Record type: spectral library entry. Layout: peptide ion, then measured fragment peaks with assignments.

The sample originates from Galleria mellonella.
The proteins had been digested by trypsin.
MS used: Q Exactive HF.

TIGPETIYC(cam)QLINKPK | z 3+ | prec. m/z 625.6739
201.1239 11
213.0872 8
213.1607 8
215.1058 7
215.1396 40 b2+
216.0986 8
217.0821 8
226.1194 11
226.1551 12 y2-H2O+
227.1030 17 int PE
227.1764 7 int LI
234.1457 10
235.1449 7 y4-NH3++
242.1507 8 int QL
243.1461 13 int NK
244.1662 65 y2+
249.1605 11
253.0932 8
256.1288 9
258.1447 6
284.1247 30 int GPE
285.1556 9
287.1360 8
288.1176 7
289.0953 9 int C(cam)Q
310.1408 21 int PET-H2O
324.1021 7 int YC(cam)
328.1505 13 int PET
341.1832 12
367.1620 36
372.2610 20 y3+
385.1729 29 int GPET
402.1815 14 int C(cam)QL
441.7407 6
447.1892 7
452.1608 14 int YC(cam)Q
452.2534 12
462.2342 6
464.2929 6
470.2639 25 a5+
480.2465 28 b5-H2O+
484.2306 7
486.3044 38 y4+
487.3140 9
498.2625 13 b5+
500.7836 6 y8++
515.2667 9 int C(cam)QLI
557.2462 8
565.2459 18 int IYC(cam)Q
565.7568 15
576.2189 8
582.3080 10
582.8192 9
583.3317 14
599.3901 34 y5+
602.2802 7
615.2964 8
638.8542 11 y10++
643.3109 12
647.8577 9
650.3395 9
661.3127 8
678.3267 12
689.3840 22 y11++
712.4763 25 y6+
722.3106 6
739.3350 12
741.4024 7
753.9025 7 y12++
754.4026 7 y12++ 13C
788.3847 14
799.4347 7
802.4330 13 y13++
822.4167 6
822.9335 7
823.5236 9
830.9406 69 y14++
837.3324 9
840.5448 17
854.3390 25
882.4522 7
950.4208 8
951.4412 7
953.3920 9
967.4518 12
983.5385 9 y8-NH3+
1000.5621 47 y8+
1062.4961 7
1066.4706 23
1068.4469 11
1113.4894 11
1130.5144 17
1146.6006 11 y9-NH3+
1163.6276 100 y9+
1166.6281 7
1175.5771 7
1276.7147 26 y10+
1280.5717 10
1377.7600 17 y11+
1506.8064 7 y12+
Conf.: 0.99

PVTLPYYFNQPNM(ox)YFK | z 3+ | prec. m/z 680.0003
201.1236 7
211.1449 5
212.1033 13
215.1399 6
217.0976 5
226.0829 7
233.1290 42
243.1093 11
243.1346 9
247.1079 8
249.1600 6
261.1238 41
262.1192 21
265.1189 34
279.1340 42
280.1664 39 b3-H2O+
283.1447 14
293.1136 17
294.1818 22 y2+
295.1419 11
298.1766 41 b3+
303.2031 6
311.1406 7
323.1363 5
336.1559 21
359.1394 19 int PNM(ox)
360.1929 5
365.2549 10
373.1511 6
383.2673 12 a4+
388.1880 6
393.2506 23 b4-H2O+
402.2719 6
406.1960 5
408.1922 19 y6++
411.2606 34 b4+
424.1875 33 int PYY
436.3109 6
457.2460 24 y3+
463.2161 5
463.3054 14
470.1731 5
494.2056 5
508.3130 15 b5+
511.7280 8
522.1998 11 int PNM(ox)Y
529.3069 7
537.2690 5 int LPYY
540.2789 14 y4-CH4SO+
558.2938 6
565.3359 8
571.2567 6 int PYYF
604.2827 11 y4+
605.2736 8
620.3100 12
622.8364 9
641.2759 6
643.3841 8 a6+
653.3659 20 b6-H2O+
654.3303 8 y5-CH4SO+
669.2728 6 int PNM(ox)YF
671.3784 35 b6+
685.2965 6 int PYYFN
701.2943 5 y5-NH3+
702.4081 8
703.3358 8
704.3640 6
718.3242 14 y5+
734.3491 14
751.3782 72 y6-CH4SO+
796.3318 5
797.3482 6
806.4495 10 a7+
813.3580 8 int PYYFNQ
815.3735 100 y6+
819.4008 14
822.5169 7
834.4395 25 b7+
861.4307 6
862.4096 16
904.5478 6
905.5538 12
922.5585 6
923.5606 9
925.4239 5
926.4146 16 y7-NH3+
959.4393 5
976.4445 8
993.4745 10 y8-CH4SO+
1004.6297 9
1029.5796 6
1030.5659 6
1040.4561 7 y8-NH3+
1057.4781 13 y8+
1078.6490 7
1079.6636 14
1123.5248 5
1141.5853 5
1204.5565 6 y9+
1244.6687 15
Conf.: 0.99

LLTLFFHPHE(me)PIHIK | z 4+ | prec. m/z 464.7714
200.1847 13
207.1243 7
212.1182 5
215.1397 39
215.6364 5
219.1495 8
223.1558 19
227.1760 22 b2+
233.1652 13
235.0981 4
235.1198 55
251.1508 23
257.1402 15
260.1971 22 y2+
261.1599 8
267.1500 9
268.1083 9
279.1461 6
281.1251 8
285.1352 28
304.2011 5 y5++
310.2151 7 b3-H2O+
320.2107 4
328.2244 4 b3+
348.2041 15 int PIH
354.1673 6
361.0265 7
362.2095 8 int TLF
366.7288 4 y6-H2O++
367.2265 4
371.2385 4
372.1888 4
378.1793 12 int PHE(me)
388.2132 6
392.2288 7
397.2568 29 y3+
406.1726 4
414.1932 19
418.2299 3
430.2679 6
431.7206 8
432.2042 55 int FFH
444.2590 8 y7++
461.2868 11 int PIHI
491.2577 12
492.7870 17 y8++
496.2587 3
508.2921 5
517.2950 7
545.2899 8 int LFFH
552.3112 18 y9-H2O++
561.3182 14 y9++
564.7988 10
565.2935 5
576.3035 10
578.7906 13
588.3109 14
600.3234 4
604.3468 5
607.3945 59 y5+
619.3401 4
621.3318 5
628.3274 5
634.8500 7 y10++
635.3420 13
638.3173 5
646.3354 9
666.3137 6
675.3714 8
691.3582 4
697.3789 8
707.3638 4
708.3815 30 y11++
718.4210 7
725.3712 20 int PHE(me)PIH
732.4375 7 y6-H2O+
741.4086 5
750.4492 21 y6+
764.9279 11 y12++
781.3754 6
801.4352 5
809.3685 13
815.9614 5
838.4631 17
856.4673 5
863.4404 4
880.4454 5
887.5176 22 y7+
922.4750 4
923.4617 4
930.4769 3
984.5647 100 y8+
991.5159 5
1019.5109 18
1121.6254 5 y9+
1128.5746 4
1132.6072 5
1133.5886 5
1157.5740 5
1233.6348 4
Conf.: 0.90